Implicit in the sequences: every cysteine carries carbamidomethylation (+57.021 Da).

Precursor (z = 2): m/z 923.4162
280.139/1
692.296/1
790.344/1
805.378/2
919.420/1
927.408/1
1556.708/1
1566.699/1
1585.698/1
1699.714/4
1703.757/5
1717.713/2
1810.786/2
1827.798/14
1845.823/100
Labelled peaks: 790.344 y6 | 927.408 y7 | 1566.699 y13 | 1703.757 y14 | 280.139 b3 | 692.296 b7 | 805.378 b8 | 919.420 b9 | 1699.714 b15 | 1845.823 prec
Possible identities:
* AAHMSGHLNHNYNHDK | 0.90
Modifications: none | Elemental formula: C77H112N28O24S | Precursor mass error: +2.9 ppm | Matched intensity: 85% | Backbone bonds with an ion: 7 of 15 | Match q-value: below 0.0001 | Order not fixed by the main ion series: M4-H7, N11-D15

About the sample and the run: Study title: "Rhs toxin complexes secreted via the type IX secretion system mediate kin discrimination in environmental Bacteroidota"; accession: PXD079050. Taxon: Chryseobacterium nematophagum. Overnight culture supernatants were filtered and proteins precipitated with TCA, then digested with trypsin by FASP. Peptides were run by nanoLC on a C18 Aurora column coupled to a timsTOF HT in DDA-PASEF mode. Sample details: material: culture supernatant (secreted proteins); genotype: wild type; time: overnight culture; extract: TCA precipitation. The proteins were cleaved with trypsin. MS used: timsTOF HT.